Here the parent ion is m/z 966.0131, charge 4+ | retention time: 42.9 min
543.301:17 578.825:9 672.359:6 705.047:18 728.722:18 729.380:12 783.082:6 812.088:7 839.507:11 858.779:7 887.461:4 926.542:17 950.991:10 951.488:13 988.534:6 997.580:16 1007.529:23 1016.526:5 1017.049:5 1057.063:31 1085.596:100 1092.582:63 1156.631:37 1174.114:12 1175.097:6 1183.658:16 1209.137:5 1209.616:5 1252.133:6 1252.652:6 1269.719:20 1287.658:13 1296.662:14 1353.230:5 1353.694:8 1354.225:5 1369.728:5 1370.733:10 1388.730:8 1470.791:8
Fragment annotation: 988.534 (y9) | 1085.596 (y10) | 543.301 (y10^2) | 1156.631 (y11) | 578.825 (y11^2) | 1269.719 (y12) | 950.991 (b19^2) | 1007.529 (b20^2) | 1057.063 (b21^2) | 705.047 (b21^3) | 1092.582 (b22^2) | 728.722 (b22^3) | 1174.114 (b23^2) | 783.082 (b23^3) | 812.088 (b24^3) | 1296.662 (b26^2) | 1388.730 (b28^2) | 1252.133 (b25-18^2) | 1287.658 (b26-18^2) | 951.488 (b19^2 iso1)
Possible identities: {"LLGADVFLGHDGAHIQGAQLVAYSSAIAPTNVELVASR": 0.90}
Elemental formula: C172H274N48O53 | Precursor mass error: +0.3 ppm | Explained intensity: 73% | Backbone bonds with an ion: 10 of 37 | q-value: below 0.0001 | Source protein: UDP-N-acetylmuramate--L-alanine ligase (murC2, A0A0D8FTN4) | Taxon: Ferrimicrobium acidiphilum | Observed mass: 3860.023 Da | Order taken from the database: L1-Q19, S25-A26, T30-R38

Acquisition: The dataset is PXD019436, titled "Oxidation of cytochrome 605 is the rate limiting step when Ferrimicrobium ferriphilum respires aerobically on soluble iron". The sample under study is from Ferrimicrobium acidiphilum DSM 19497. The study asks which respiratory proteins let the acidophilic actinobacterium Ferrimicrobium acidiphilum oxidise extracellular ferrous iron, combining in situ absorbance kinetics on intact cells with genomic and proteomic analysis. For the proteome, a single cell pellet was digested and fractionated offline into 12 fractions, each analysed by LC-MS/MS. Cells lysed in 1% SDS with sonication, reduced with TCEP, alkylated with iodoacetamide, chloroform-methanol precipitated, trypsin digested, SepPak cleaned, basic reverse phase fractionated into 12 fractions; nano C18 LC on Orbitrap Fusion, DDA HCD. Conditions of this sample: strain: DSM 19497; material: cells. The proteins were cleaved with trypsin. Spectra from Orbitrap Fusion, fragmentation method HCD.